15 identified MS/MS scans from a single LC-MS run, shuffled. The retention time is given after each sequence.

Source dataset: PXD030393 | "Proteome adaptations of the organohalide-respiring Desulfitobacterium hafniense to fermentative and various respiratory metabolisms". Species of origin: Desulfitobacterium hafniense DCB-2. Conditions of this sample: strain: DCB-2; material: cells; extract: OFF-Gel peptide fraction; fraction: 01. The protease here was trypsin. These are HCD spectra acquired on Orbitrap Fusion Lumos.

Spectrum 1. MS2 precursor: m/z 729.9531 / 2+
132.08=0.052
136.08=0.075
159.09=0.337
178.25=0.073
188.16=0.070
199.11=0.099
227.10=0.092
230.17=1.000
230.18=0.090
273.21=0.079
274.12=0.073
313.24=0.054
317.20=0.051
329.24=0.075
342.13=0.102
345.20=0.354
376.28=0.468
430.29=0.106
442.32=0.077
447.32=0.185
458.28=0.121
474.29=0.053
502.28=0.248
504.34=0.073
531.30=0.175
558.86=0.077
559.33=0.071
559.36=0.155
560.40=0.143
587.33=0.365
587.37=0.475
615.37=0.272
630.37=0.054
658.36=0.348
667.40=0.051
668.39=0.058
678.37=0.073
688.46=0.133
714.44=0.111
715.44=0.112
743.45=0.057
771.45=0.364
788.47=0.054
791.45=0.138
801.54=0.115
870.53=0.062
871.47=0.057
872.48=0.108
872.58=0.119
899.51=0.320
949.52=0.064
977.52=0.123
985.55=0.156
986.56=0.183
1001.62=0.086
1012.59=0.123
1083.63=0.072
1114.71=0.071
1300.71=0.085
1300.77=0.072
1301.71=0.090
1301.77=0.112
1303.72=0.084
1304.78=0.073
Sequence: [TMT6plex]-DIEALQLAK[TMT6plex] (secure, 99%)
Fragment ions:
m/z 230.17: whole tag
m/z 317.20: a1
m/z 345.20: b1
m/z 376.28: y1
m/z 430.29: a2
m/z 447.32: y2
m/z 458.28: b2
m/z 559.33: a3
m/z 560.40: y3
m/z 587.33: b3
m/z 630.37: a4
m/z 658.36: b4
m/z 688.46: y4
m/z 743.45: a5
m/z 771.45: b5
m/z 801.54: y5
m/z 872.58: y6
m/z 899.51: b6
m/z 1001.62: y7
m/z 1012.59: b7
m/z 1083.63: b8
m/z 1114.71: y8
Likely interfering peptide: [TMT6plex]-NGTIVGVDWNGIPEDATK[TMT6plex]PNK[TMT6plex], charge 4, m/z 728.91; its peaks: b3 502.28, y3 587.37, b4 615.37, b5 714.44, b7 870.53, b8 985.55
Elution time: 92.5 minutes

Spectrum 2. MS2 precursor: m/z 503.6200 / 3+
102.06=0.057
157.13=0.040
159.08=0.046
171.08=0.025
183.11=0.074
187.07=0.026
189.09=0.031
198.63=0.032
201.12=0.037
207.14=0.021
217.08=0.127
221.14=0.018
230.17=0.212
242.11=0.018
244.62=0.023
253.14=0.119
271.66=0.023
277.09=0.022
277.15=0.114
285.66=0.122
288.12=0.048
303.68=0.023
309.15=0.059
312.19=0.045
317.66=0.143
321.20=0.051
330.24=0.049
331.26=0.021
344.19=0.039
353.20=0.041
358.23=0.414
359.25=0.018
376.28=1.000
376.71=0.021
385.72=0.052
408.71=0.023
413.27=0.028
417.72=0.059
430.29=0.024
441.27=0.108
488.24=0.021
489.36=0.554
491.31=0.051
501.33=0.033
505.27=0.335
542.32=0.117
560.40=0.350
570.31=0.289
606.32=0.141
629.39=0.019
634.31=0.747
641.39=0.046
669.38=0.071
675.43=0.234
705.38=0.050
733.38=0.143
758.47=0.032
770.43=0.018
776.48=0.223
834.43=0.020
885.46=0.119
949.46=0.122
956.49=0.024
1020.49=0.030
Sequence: [TMT6plex]-QM[Oxidation]EVTDALK[TMT6plex] (secure, 99%)
Fragment ions:
m/z 102.06: imm. E
m/z 159.08: internal DA-28
m/z 183.11: internal VT-18
m/z 187.07: internal DA
m/z 189.09: internal TD-28
m/z 201.12: internal VT
m/z 217.08: internal TD
m/z 230.17: whole tag
m/z 277.09: internal M[Oxidation]E
m/z 288.12: internal TDA
m/z 330.24: a1
m/z 358.23: b1
m/z 359.25: y1-17
m/z 376.28: y1
m/z 441.27: b2-64
m/z 488.24: b2-17
m/z 489.36: y2
m/z 505.27: b2
m/z 560.40: y3
m/z 570.31: b3-64
m/z 606.32: a3
m/z 634.31: b3
m/z 669.38: b4-64
m/z 675.43: y4
m/z 705.38: a4
m/z 733.38: b4
m/z 758.47: y5-18
m/z 770.43: b5-64
m/z 776.48: y5
m/z 834.43: b5
m/z 885.46: b6-64
m/z 949.46: b6
m/z 956.49: b7-64
m/z 1020.49: b7
Elution time: 71.1 minutes

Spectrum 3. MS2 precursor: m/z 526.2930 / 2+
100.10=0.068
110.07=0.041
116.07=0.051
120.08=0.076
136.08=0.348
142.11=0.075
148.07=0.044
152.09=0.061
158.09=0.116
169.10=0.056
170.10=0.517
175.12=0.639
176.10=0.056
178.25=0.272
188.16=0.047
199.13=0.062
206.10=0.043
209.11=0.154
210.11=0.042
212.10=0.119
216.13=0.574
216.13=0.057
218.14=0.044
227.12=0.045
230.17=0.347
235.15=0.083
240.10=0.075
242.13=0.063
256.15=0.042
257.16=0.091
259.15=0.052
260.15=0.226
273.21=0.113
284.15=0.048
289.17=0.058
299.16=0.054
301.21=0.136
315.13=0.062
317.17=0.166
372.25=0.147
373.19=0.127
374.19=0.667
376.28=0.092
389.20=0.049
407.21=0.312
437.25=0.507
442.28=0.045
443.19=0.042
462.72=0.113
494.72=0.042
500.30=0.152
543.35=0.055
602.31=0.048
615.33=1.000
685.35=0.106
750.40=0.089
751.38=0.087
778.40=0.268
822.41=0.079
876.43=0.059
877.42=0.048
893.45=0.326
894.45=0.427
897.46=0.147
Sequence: [TMT6plex]-AAQDYVR (secure, 98%)
Fragment ions:
m/z 136.08: imm. Y
m/z 158.09: y1-17
m/z 175.12: y1
m/z 230.17: whole tag
m/z 257.16: y2-17
m/z 273.21: a1
m/z 301.21: b1
m/z 315.13: internal AQD
m/z 372.25: b2
m/z 437.25: y3
m/z 500.30: b3
m/z 615.33: b4
m/z 750.40: a5
m/z 751.38: y6
m/z 778.40: b5
Elution time: 53.7 minutes

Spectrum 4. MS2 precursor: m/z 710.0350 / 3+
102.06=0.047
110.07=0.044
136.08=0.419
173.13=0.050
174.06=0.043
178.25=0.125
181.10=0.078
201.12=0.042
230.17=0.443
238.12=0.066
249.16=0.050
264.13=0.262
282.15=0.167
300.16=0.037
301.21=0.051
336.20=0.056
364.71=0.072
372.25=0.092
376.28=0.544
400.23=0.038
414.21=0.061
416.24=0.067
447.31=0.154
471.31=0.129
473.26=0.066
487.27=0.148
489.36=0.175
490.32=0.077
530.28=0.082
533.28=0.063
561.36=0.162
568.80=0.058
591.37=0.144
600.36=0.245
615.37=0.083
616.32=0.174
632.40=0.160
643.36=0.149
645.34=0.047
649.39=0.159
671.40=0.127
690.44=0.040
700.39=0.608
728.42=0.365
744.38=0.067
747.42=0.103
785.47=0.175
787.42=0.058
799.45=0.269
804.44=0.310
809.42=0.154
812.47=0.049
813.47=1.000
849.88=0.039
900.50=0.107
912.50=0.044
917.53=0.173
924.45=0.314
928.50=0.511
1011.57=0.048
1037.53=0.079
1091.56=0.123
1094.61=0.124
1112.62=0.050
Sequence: [TMT6plex]-AAVEAGAEYIDC[Carbamidomethyl]C[Carbamidomethyl]LK[TMT6plex] (secure, 99%)
Fragment ions:
m/z 102.06: imm. E
m/z 136.08: imm. Y
m/z 230.17: whole tag
m/z 282.15: internal AVE-18
m/z 300.16: internal AVE
m/z 301.21: b1
m/z 372.25: b2
m/z 376.28: y1
m/z 471.31: b3
m/z 489.36: y2
m/z 600.36: b4
m/z 649.39: y3
m/z 671.40: b5
m/z 728.42: b6
m/z 799.45: b7
m/z 809.42: y4
m/z 900.50: a8
m/z 924.45: y5
m/z 928.50: b8
m/z 1037.53: y6
m/z 1091.56: b9
Elution time: 95.3 minutes

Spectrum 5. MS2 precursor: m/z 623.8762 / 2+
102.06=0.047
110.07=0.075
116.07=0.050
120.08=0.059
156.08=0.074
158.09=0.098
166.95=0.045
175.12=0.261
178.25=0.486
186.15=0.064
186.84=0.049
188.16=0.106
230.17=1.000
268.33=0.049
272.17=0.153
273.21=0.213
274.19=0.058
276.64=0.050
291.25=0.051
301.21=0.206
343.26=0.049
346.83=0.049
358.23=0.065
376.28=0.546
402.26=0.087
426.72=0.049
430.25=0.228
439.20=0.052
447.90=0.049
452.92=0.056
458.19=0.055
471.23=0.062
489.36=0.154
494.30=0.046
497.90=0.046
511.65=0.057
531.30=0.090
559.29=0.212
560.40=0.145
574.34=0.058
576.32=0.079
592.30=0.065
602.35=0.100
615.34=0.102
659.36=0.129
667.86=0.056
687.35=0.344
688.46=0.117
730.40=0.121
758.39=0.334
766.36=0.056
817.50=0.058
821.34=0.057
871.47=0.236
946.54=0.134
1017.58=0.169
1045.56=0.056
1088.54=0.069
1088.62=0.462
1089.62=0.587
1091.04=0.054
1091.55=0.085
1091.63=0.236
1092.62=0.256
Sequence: [TMT6plex]-AEEQAIK[TMT6plex] (secure, 99%)
Fragment ions:
m/z 102.06: imm. E
m/z 230.17: whole tag
m/z 273.21: a1
m/z 301.21: b1
m/z 376.28: y1
m/z 402.26: a2
m/z 430.25: b2
m/z 458.19: internal EEQA
m/z 489.36: y2
m/z 531.30: a3
m/z 559.29: b3
m/z 560.40: y3
m/z 659.36: a4
m/z 687.35: b4
m/z 688.46: y4
m/z 730.40: a5
m/z 758.39: b5
m/z 817.50: y5
m/z 871.47: b6
m/z 946.54: y6
Elution time: 59.4 minutes

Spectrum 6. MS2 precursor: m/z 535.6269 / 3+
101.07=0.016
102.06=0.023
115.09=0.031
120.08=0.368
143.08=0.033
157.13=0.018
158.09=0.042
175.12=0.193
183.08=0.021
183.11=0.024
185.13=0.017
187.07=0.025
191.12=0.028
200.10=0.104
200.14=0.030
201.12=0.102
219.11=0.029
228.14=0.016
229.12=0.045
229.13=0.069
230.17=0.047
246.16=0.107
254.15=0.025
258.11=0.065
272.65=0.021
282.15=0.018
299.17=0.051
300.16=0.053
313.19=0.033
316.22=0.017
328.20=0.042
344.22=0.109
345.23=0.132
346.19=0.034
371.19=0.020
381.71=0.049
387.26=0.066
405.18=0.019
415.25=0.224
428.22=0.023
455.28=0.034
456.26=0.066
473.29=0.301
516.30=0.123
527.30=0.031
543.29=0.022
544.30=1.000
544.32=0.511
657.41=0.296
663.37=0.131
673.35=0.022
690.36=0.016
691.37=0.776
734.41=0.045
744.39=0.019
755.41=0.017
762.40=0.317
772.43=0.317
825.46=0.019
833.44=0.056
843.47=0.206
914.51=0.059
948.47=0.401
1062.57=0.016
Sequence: [TMT6plex]-NAEFAADLAQVAR (secure, 99%)
Fragment ions:
m/z 101.07: imm. Q
m/z 102.06: imm. E
m/z 115.09: internal AA-28
m/z 120.08: imm. F
m/z 143.08: internal AA
m/z 157.13: internal LA-28
m/z 158.09: y1-17
m/z 175.12: y1
m/z 185.13: internal LA
m/z 187.07: internal AD
m/z 191.12: internal FA-28
m/z 200.10: internal AQ
m/z 201.12: internal DL-28
m/z 219.11: internal FA
m/z 229.12: internal DL
m/z 229.13: y2-17
m/z 230.17: whole tag
m/z 246.16: y2
m/z 258.11: internal AAD
m/z 299.17: internal AQV
m/z 300.16: internal ADL
m/z 313.19: internal LAQ
m/z 316.22: a1
m/z 328.20: y3-17
m/z 344.22: b1
m/z 345.23: y3
m/z 371.19: internal AADL
m/z 387.26: a2
m/z 405.18: internal FAAD
m/z 415.25: b2
m/z 428.22: internal DLAQ
m/z 455.28: y4-18
m/z 456.26: y4-17
m/z 473.29: y4
m/z 516.30: a3
m/z 527.30: y5-17
m/z 544.30: b3
m/z 544.32: y5
m/z 657.41: y6
m/z 663.37: a4
m/z 673.35: b4-18
m/z 691.37: b4
m/z 734.41: a5
m/z 744.39: b5-18
m/z 755.41: y7-17
m/z 762.40: b5
m/z 772.43: y7
m/z 825.46: y8-18
m/z 833.44: b6
m/z 843.47: y8
m/z 914.51: y9
m/z 948.47: b7
Elution time: 90.8 minutes

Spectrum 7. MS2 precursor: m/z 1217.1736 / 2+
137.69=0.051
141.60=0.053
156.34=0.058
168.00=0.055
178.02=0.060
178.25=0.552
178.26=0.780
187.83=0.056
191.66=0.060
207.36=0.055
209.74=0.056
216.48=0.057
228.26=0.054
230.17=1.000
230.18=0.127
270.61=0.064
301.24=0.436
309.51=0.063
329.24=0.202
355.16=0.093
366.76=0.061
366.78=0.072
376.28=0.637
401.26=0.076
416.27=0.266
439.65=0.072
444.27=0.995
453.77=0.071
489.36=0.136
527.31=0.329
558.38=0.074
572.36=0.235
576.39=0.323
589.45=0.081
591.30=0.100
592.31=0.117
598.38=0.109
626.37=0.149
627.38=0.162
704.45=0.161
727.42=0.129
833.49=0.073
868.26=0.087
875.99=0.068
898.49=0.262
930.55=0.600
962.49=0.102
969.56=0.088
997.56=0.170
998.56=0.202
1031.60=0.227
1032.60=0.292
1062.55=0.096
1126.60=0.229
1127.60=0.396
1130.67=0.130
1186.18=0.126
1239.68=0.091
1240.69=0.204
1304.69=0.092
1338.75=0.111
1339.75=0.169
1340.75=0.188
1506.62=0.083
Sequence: [TMT6plex]-VDM[Oxidation]VTGNVELVTPEQSIK[TMT6plex] (secure, 99%)
Fragment ions:
m/z 230.17: whole tag
m/z 301.24: a1
m/z 329.24: b1
m/z 355.16: internal PEQ
m/z 376.28: y1
m/z 416.27: a2
m/z 444.27: b2
m/z 489.36: y2
m/z 527.31: b3-64
m/z 558.38: y3-18
m/z 576.39: y3
m/z 591.30: b3
m/z 626.37: b4-64
m/z 704.45: y4
m/z 727.42: y11-18^2+
m/z 833.49: y5
m/z 898.49: b7-64
m/z 930.55: y6
m/z 962.49: b7
m/z 997.56: b8-64
m/z 998.56: b8-64 M+1
m/z 1031.60: y7
m/z 1032.60: y7 M+1
m/z 1126.60: b9-64
m/z 1130.67: y8
m/z 1239.68: b10-64
m/z 1338.75: b11-64
m/z 1339.75: b11-64 M+1
m/z 1340.75: b11-64 M+2
Elution time: 94.2 minutes

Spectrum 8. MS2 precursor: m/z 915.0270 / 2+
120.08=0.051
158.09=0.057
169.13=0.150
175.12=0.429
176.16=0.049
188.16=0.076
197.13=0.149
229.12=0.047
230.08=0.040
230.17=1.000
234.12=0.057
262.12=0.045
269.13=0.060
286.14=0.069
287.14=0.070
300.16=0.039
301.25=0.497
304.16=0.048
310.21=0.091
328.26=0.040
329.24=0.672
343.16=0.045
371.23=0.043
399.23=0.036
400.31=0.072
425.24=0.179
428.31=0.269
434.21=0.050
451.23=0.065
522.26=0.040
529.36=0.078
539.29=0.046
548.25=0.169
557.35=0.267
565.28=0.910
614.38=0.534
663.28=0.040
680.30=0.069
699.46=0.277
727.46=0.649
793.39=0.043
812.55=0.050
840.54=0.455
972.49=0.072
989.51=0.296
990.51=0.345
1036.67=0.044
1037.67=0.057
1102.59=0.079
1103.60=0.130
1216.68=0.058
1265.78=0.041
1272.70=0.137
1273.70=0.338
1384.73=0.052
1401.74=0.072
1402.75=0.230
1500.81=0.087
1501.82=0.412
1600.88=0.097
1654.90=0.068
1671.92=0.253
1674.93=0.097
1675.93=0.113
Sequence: [TMT6plex]-VVEGLLPVLDNFER (secure, 99%)
Fragment ions:
m/z 120.08: imm. F
m/z 158.09: y1-17
m/z 169.13: internal PV-28
m/z 175.12: y1
m/z 197.13: internal PV
m/z 229.12: internal VE
m/z 230.08: internal DN
m/z 230.17: whole tag
m/z 234.12: internal NF-28
m/z 262.12: internal NF
m/z 286.14: internal VEG
m/z 287.14: y2-17
m/z 300.16: internal EGL
m/z 301.25: a1
m/z 304.16: y2
m/z 310.21: internal LPV
m/z 329.24: b1
m/z 343.16: internal LDN
m/z 399.23: internal VEGL
m/z 400.31: a2
m/z 425.24: internal PVLD
m/z 428.31: b2
m/z 434.21: y3-17
m/z 451.23: y3
m/z 529.36: a3
m/z 539.29: internal PVLDN
m/z 548.25: y4-17
m/z 557.35: b3
m/z 565.28: y4
m/z 614.38: b4
m/z 663.28: y5-17
m/z 680.30: y5
m/z 699.46: a5
m/z 727.46: b5
m/z 793.39: y6
m/z 812.55: a6
m/z 840.54: b6
m/z 972.49: y8-17
m/z 989.51: y8
m/z 990.51: y8 M+1
m/z 1036.67: b8
m/z 1037.67: b8 M+1
m/z 1102.59: y9
m/z 1272.70: y11
m/z 1401.74: y12
m/z 1500.81: y13
Elution time: 122.2 minutes

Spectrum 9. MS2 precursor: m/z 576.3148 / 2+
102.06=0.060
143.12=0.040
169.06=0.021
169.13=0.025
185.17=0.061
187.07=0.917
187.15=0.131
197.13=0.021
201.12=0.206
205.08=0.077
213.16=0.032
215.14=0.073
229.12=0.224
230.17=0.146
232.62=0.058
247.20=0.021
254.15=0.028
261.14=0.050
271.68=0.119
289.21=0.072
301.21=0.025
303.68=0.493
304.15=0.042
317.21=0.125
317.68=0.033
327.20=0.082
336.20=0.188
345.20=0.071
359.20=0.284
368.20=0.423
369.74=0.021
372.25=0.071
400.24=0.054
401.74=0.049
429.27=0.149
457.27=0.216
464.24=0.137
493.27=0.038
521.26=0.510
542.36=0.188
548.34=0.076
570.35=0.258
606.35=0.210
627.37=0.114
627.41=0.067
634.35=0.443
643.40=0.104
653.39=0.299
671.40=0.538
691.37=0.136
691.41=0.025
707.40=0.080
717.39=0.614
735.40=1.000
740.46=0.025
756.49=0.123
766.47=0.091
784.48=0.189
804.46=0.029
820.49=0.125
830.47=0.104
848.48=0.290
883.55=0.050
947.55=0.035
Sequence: [TMT6plex]-SM[Oxidation]GITIVEG (secure, 99%)
Fragment ions:
m/z 102.06: imm. E
m/z 185.17: internal IV-28
m/z 187.07: y2-18
m/z 187.15: internal IT-28
m/z 197.13: internal IT-18
m/z 201.12: internal VE-28
m/z 205.08: y2
m/z 213.16: internal IV
m/z 215.14: internal IT
m/z 229.12: internal VE
m/z 230.17: whole tag
m/z 289.21: a1
m/z 304.15: y3
m/z 317.21: b1
m/z 400.24: b2-64
m/z 457.27: b3-64
m/z 464.24: b2
m/z 493.27: a3
m/z 521.26: b3
m/z 570.35: b4-64
m/z 606.35: a4
m/z 634.35: b4
m/z 671.40: b5-64
m/z 707.40: a5
m/z 717.39: b5-18
m/z 735.40: b5
m/z 784.48: b6-64
m/z 820.49: a6
m/z 830.47: b6-18
m/z 848.48: b6
m/z 883.55: b7-64
m/z 947.55: b7
Elution time: 81.8 minutes

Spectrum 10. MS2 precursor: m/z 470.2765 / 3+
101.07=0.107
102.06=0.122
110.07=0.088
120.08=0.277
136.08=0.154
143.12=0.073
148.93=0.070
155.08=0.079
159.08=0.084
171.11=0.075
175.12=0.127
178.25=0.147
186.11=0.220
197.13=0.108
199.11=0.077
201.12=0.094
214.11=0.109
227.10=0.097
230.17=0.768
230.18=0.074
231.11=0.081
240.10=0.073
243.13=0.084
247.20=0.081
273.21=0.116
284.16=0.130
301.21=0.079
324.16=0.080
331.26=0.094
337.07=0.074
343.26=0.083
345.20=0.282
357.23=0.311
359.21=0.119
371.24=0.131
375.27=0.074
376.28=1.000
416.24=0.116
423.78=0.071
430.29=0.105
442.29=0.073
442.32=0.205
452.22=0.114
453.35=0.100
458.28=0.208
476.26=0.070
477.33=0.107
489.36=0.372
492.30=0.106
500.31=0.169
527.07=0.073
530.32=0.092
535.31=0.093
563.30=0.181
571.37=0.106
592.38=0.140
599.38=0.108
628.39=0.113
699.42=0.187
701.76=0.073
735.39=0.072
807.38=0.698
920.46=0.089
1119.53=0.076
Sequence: [TMT6plex]-EGFEDLIK[TMT6plex] (secure, 98%)
Fragment ions:
m/z 102.06: imm. E
m/z 120.08: imm. F
m/z 230.17: whole tag
m/z 359.21: b1
m/z 376.28: y1
m/z 416.24: b2
m/z 489.36: y2
m/z 535.31: a3
m/z 563.30: b3
m/z 807.38: b5
m/z 920.46: b6
Elution time: 95.2 minutes

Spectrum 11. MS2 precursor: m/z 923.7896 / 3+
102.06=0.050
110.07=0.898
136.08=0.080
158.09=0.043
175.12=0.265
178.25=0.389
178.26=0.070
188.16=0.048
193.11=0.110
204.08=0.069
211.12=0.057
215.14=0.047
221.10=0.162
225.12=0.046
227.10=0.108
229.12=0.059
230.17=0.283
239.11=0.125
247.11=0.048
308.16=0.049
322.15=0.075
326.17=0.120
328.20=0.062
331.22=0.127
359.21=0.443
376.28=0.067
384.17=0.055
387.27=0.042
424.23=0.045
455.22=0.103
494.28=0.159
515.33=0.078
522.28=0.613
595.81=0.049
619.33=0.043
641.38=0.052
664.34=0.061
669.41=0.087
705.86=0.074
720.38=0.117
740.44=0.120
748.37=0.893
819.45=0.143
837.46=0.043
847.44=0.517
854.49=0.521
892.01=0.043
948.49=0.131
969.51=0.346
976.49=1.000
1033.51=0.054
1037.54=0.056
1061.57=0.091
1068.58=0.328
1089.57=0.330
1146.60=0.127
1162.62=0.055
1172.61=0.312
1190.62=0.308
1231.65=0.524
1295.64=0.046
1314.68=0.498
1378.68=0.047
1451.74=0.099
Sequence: [TMT6plex]-EYPEVELTHM[Oxidation]YVDNAAM[Oxidation]QLVR (secure, 99%)
Fragment ions:
m/z 102.06: imm. E
m/z 110.07: imm. H
m/z 136.08: imm. Y
m/z 158.09: y1-17
m/z 175.12: y1
m/z 211.12: internal TH-28
m/z 215.14: internal LT
m/z 221.10: internal TH-18
m/z 227.10: internal PE
m/z 229.12: internal EV
m/z 230.17: whole tag
m/z 239.11: internal TH
m/z 308.16: internal PEV-18
m/z 326.17: internal PEV
m/z 331.22: a1
m/z 359.21: b1
m/z 387.27: y3
m/z 455.22: internal PEVE
m/z 494.28: a2
m/z 515.33: y4
m/z 522.28: b2
m/z 619.33: b3
m/z 664.34: b9^2+
m/z 669.41: y6-64
m/z 720.38: a4
m/z 740.44: y7-64
m/z 748.37: b4
m/z 819.45: a5
m/z 847.44: b5
m/z 854.49: y8-64
m/z 948.49: a6
m/z 969.51: y9-64
m/z 976.49: b6
m/z 1033.51: y9
m/z 1061.57: a7
m/z 1068.58: y10-64
m/z 1089.57: b7
m/z 1162.62: a8
m/z 1172.61: b8-18
m/z 1190.62: b8
m/z 1231.65: y11-64
m/z 1295.64: y11
m/z 1378.68: y12-64
Elution time: 97.3 minutes

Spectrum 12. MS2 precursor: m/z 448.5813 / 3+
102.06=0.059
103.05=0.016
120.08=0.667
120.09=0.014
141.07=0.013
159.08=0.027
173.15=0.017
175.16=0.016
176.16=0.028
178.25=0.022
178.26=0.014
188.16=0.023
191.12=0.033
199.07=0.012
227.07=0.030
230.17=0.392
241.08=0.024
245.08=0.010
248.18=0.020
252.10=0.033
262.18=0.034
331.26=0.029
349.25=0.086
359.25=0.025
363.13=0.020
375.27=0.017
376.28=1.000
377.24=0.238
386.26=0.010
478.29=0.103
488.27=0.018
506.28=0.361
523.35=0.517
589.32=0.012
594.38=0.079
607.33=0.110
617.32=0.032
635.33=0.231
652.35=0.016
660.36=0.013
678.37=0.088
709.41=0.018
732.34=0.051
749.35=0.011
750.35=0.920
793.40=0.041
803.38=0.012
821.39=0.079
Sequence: [TMT6plex]-FEEDAFK[TMT6plex] (secure, 99%)
Fragment ions:
m/z 102.06: imm. E
m/z 120.08: imm. F
m/z 227.07: internal ED-18
m/z 230.17: whole tag
m/z 245.08: internal ED
m/z 262.18: y2^2+
m/z 349.25: a1
m/z 359.25: y1-17
m/z 376.28: y1
m/z 377.24: b1
m/z 478.29: a2
m/z 488.27: b2-18
m/z 506.28: b2
m/z 523.35: y2
m/z 594.38: y3
m/z 607.33: a3
m/z 617.32: b3-18
m/z 635.33: b3
m/z 709.41: y4
m/z 732.34: b4-18
m/z 750.35: b4
m/z 793.40: a5
m/z 803.38: b5-18
m/z 821.39: b5
Elution time: 83.5 minutes

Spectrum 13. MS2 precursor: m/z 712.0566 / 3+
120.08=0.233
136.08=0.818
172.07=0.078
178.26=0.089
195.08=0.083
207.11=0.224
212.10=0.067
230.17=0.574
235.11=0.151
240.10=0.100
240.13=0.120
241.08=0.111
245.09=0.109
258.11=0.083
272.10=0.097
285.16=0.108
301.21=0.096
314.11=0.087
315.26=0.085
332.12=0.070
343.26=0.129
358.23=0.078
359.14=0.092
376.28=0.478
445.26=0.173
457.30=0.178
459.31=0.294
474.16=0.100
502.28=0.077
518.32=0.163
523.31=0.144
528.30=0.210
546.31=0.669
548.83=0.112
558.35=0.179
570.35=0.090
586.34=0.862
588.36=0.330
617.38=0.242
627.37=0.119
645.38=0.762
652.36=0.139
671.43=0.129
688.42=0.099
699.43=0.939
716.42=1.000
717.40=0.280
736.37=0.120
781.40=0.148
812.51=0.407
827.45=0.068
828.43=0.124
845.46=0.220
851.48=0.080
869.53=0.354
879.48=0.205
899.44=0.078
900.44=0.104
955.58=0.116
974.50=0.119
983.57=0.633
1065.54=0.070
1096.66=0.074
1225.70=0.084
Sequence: [TMT6plex]-INELLGNLEQEEM[Oxidation]K[TMT6plex] (secure, 99%)
Fragment ions:
m/z 230.17: whole tag
m/z 285.16: internal LGN
m/z 315.26: a1
m/z 343.26: b1
m/z 376.28: y1
m/z 457.30: b2
m/z 459.31: y2-64
m/z 523.31: y2
m/z 558.35: a3
m/z 586.34: b3
m/z 588.36: y3-64
m/z 652.36: y3
m/z 671.43: a4
m/z 699.43: b4
m/z 717.40: y4-64
m/z 781.40: y4
m/z 812.51: b5
m/z 845.46: y5-64
m/z 869.53: b6
m/z 955.58: a7
m/z 974.50: y6-64
m/z 983.57: b7
m/z 1096.66: b8
m/z 1225.70: b9
Elution time: 109.2 minutes

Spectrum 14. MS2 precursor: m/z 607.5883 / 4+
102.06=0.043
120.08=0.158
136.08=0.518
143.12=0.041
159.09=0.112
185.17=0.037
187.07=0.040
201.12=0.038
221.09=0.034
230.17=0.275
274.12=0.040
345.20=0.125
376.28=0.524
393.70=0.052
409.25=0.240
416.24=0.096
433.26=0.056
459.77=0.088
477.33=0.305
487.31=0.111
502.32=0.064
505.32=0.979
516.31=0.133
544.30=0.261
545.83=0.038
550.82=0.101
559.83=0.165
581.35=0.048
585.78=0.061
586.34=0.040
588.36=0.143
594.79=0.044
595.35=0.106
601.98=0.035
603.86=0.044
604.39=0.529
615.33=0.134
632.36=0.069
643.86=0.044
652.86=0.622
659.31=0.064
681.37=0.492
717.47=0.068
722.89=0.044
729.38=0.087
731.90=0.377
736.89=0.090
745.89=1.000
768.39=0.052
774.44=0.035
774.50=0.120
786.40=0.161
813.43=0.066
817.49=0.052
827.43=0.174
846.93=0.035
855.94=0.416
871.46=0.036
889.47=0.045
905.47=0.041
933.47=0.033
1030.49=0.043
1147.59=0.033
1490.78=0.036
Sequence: [TMT6plex]-DK[TMT6plex]DTLSADGEYGLVEK[TMT6plex] (secure, 99%)
Fragment ions:
m/z 102.06: imm. E
m/z 136.08: imm. Y
m/z 187.07: internal AD
m/z 201.12: internal LS
m/z 221.09: internal YG
m/z 230.17: whole tag
m/z 345.20: b1
m/z 376.28: y1
m/z 409.25: b3^2+
m/z 459.77: b4^2+
m/z 487.31: y2-18
m/z 505.32: y2
m/z 516.31: b5^2+
m/z 550.82: b6-18^2+
m/z 559.83: b6^2+
m/z 586.34: b7-18^2+
m/z 595.35: b7^2+
m/z 604.39: y3
m/z 643.86: b8-18^2+
m/z 652.86: b8^2+
m/z 681.37: b9^2+
m/z 717.47: y4
m/z 736.89: b10-18^2+
m/z 745.89: b10^2+
m/z 774.50: y5
m/z 817.49: b3
m/z 827.43: b11^2+
m/z 846.93: b12-18^2+
m/z 855.94: b12^2+
m/z 1490.78: b10
Elution time: 81.8 minutes

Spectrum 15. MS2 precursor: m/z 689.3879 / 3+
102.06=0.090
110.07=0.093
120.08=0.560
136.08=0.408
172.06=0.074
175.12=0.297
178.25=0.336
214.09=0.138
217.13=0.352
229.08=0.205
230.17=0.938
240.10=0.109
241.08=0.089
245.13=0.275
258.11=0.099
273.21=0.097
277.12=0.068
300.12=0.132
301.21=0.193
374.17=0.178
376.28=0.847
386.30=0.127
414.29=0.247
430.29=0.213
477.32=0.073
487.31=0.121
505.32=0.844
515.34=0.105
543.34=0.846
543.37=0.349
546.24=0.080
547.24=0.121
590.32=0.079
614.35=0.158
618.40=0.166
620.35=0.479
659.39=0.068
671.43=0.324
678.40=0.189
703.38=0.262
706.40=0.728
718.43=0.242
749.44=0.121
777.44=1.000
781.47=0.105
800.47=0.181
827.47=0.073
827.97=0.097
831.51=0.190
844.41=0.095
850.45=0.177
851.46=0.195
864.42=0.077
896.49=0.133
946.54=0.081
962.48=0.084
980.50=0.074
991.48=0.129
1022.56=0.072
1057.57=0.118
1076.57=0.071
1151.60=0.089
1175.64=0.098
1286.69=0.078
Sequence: [TMT6plex]-SLLQEQELDYLEK[TMT6plex] (secure, 99%)
Fragment ions:
m/z 102.06: imm. E
m/z 136.08: imm. Y
m/z 230.17: whole tag
m/z 376.28: y1
m/z 430.29: b2
m/z 487.31: y2-18
m/z 505.32: y2
m/z 543.37: b3
m/z 618.40: y3
m/z 671.43: b4
m/z 781.47: y4
m/z 800.47: b5
m/z 896.49: y5
m/z 1057.57: b7
Elution time: 101.7 minutes